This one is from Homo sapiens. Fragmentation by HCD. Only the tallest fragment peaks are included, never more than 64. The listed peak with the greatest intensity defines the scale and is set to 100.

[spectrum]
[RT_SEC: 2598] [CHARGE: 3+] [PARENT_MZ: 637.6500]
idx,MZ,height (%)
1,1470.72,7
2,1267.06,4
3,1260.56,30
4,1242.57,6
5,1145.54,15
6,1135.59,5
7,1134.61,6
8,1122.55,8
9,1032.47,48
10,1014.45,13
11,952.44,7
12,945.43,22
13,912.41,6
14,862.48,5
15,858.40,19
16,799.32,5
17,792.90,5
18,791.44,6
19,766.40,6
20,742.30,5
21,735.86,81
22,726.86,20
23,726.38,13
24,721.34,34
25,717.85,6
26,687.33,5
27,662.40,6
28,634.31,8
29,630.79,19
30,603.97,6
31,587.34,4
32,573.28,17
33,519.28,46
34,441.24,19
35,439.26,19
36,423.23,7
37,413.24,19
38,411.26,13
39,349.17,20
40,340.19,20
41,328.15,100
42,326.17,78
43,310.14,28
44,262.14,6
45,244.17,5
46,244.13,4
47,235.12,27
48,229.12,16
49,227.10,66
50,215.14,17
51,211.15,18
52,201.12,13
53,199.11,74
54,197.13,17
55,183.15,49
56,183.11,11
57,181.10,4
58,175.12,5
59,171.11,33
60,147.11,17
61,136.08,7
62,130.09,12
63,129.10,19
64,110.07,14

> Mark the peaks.
110.07 is imm H, 129.10 is y1-H2O, 130.09 is y1-NH3, 147.11 is y1, 171.11 is a2, 181.10 is b2-H2O, 183.11 is int(IS-H2O), 183.15 is int(IP-CO), 199.11 is b2, 201.12 is int(IS), 211.15 is int(IP), 227.10 is int(PE), 229.12 is int(ID), 244.13 is y2-H2O, 262.14 is y2, 310.14 is b3-H2O, 326.17 is int(PID), 328.15 is b3, 340.19 is int(PEI), 349.17 is y3, 413.24 is a4, 423.23 is b4-H2O, 439.26 is int(IPID), 441.24 is b4, 519.28 is y5, 573.28 is y11²⁺, 603.97 is y17³⁺, 630.79 is y12²⁺, 634.31 is y6, 687.33 is y13²⁺, 721.34 is y7, 726.86 is y14-H2O²⁺, 735.86 is y14²⁺, 766.40 is b7, 858.40 is y8, 945.43 is y9, 1014.45 is y10-H2O, 1032.47 is y10, 1145.54 is y11, 1242.57 is y12-H2O, 1260.56 is y12, 1470.72 is y14

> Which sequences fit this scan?
- TPEIPIDISSHSDGLSDK, 0.99